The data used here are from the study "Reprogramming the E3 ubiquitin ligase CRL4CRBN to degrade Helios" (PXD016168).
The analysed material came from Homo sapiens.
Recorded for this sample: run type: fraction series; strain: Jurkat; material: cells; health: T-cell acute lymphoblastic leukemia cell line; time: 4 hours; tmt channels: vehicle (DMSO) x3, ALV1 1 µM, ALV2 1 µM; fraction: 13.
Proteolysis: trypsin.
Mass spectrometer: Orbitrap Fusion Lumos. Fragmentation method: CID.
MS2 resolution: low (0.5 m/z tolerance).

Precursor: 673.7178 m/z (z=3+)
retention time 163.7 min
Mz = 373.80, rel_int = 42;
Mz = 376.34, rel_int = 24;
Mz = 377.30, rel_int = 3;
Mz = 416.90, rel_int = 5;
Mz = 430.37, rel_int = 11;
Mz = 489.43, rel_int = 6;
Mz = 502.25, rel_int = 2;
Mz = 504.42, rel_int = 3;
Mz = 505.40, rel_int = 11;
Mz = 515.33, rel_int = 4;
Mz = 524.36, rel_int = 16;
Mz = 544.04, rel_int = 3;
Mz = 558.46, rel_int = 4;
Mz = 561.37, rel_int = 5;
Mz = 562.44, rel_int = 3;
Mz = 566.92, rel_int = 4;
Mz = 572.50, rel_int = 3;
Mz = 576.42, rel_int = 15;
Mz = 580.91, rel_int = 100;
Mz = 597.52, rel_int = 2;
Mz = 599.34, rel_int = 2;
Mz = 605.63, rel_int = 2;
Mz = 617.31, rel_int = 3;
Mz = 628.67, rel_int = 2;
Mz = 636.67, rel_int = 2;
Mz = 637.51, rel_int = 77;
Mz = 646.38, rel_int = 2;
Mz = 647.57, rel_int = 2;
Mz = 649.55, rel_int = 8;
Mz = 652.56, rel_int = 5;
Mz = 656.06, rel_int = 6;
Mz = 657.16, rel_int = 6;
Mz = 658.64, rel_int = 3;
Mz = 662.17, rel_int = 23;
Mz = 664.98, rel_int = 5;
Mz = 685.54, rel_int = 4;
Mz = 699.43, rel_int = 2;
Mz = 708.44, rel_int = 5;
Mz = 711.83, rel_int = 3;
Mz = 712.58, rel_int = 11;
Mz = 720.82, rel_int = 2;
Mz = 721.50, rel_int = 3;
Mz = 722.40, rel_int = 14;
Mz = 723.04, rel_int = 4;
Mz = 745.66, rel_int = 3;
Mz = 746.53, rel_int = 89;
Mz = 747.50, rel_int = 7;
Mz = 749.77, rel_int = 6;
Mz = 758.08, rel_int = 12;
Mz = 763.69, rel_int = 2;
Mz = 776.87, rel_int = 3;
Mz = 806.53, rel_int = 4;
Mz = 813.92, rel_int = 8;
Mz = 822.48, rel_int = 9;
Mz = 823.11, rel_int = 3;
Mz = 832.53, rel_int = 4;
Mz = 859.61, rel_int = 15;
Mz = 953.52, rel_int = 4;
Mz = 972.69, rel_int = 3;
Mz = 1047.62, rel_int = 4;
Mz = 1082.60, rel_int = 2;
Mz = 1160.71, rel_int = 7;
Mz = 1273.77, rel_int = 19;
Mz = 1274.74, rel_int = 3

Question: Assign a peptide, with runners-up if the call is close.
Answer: [TMT6plex]-ENVIM[Oxidation]SQILPC[Carbamidomethyl]IK[TMT6plex] [99%]

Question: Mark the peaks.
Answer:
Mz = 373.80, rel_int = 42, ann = y4(2+);
Mz = 376.34, rel_int = 24, ann = y1;
Mz = 377.30, rel_int = 3, ann = y1 M+1;
Mz = 416.90, rel_int = 5, ann = ?;
Mz = 430.37, rel_int = 11, ann = y5(2+);
Mz = 489.43, rel_int = 6, ann = y2;
Mz = 502.25, rel_int = 2, ann = ?;
Mz = 504.42, rel_int = 3, ann = ?;
Mz = 505.40, rel_int = 11, ann = ?;
Mz = 515.33, rel_int = 4, ann = ?;
Mz = 524.36, rel_int = 16, ann = b7(2+);
Mz = 544.04, rel_int = 3, ann = ?;
Mz = 558.46, rel_int = 4, ann = ?;
Mz = 561.37, rel_int = 5, ann = ?;
Mz = 562.44, rel_int = 3, ann = ?;
Mz = 566.92, rel_int = 4, ann = ?;
Mz = 572.50, rel_int = 3, ann = ?;
Mz = 576.42, rel_int = 15, ann = ?;
Mz = 580.91, rel_int = 100, ann = b8(2+);
Mz = 597.52, rel_int = 2, ann = ?;
Mz = 599.34, rel_int = 2, ann = ?;
Mz = 605.63, rel_int = 2, ann = ?;
Mz = 617.31, rel_int = 3, ann = ?;
Mz = 628.67, rel_int = 2, ann = ?;
Mz = 636.67, rel_int = 2, ann = ?;
Mz = 637.51, rel_int = 77, ann = b9(2+);
Mz = 646.38, rel_int = 2, ann = ?;
Mz = 647.57, rel_int = 2, ann = ?;
Mz = 649.55, rel_int = 8, ann = y3;
Mz = 652.56, rel_int = 5, ann = ?;
Mz = 656.06, rel_int = 6, ann = ?;
Mz = 657.16, rel_int = 6, ann = ?;
Mz = 658.64, rel_int = 3, ann = ?;
Mz = 662.17, rel_int = 23, ann = ?;
Mz = 664.98, rel_int = 5, ann = ?;
Mz = 685.54, rel_int = 4, ann = b4;
Mz = 699.43, rel_int = 2, ann = ?;
Mz = 708.44, rel_int = 5, ann = ?;
Mz = 711.83, rel_int = 3, ann = ?;
Mz = 712.58, rel_int = 11, ann = ?;
Mz = 720.82, rel_int = 2, ann = ?;
Mz = 721.50, rel_int = 3, ann = ?;
Mz = 722.40, rel_int = 14, ann = ?;
Mz = 723.04, rel_int = 4, ann = ?;
Mz = 745.66, rel_int = 3, ann = ?;
Mz = 746.53, rel_int = 89, ann = y4;
Mz = 747.50, rel_int = 7, ann = y4 M+1;
Mz = 749.77, rel_int = 6, ann = ?;
Mz = 758.08, rel_int = 12, ann = ?;
Mz = 763.69, rel_int = 2, ann = ?;
Mz = 776.87, rel_int = 3, ann = ?;
Mz = 806.53, rel_int = 4, ann = ?;
Mz = 813.92, rel_int = 8, ann = ?;
Mz = 822.48, rel_int = 9, ann = b12(2+);
Mz = 823.11, rel_int = 3, ann = ?;
Mz = 832.53, rel_int = 4, ann = b5;
Mz = 859.61, rel_int = 15, ann = y5;
Mz = 953.52, rel_int = 4, ann = ?;
Mz = 972.69, rel_int = 3, ann = y6;
Mz = 1047.62, rel_int = 4, ann = b7;
Mz = 1082.60, rel_int = 2, ann = ?;
Mz = 1160.71, rel_int = 7, ann = b8;
Mz = 1273.77, rel_int = 19, ann = b9;
Mz = 1274.74, rel_int = 3, ann = b9 M+1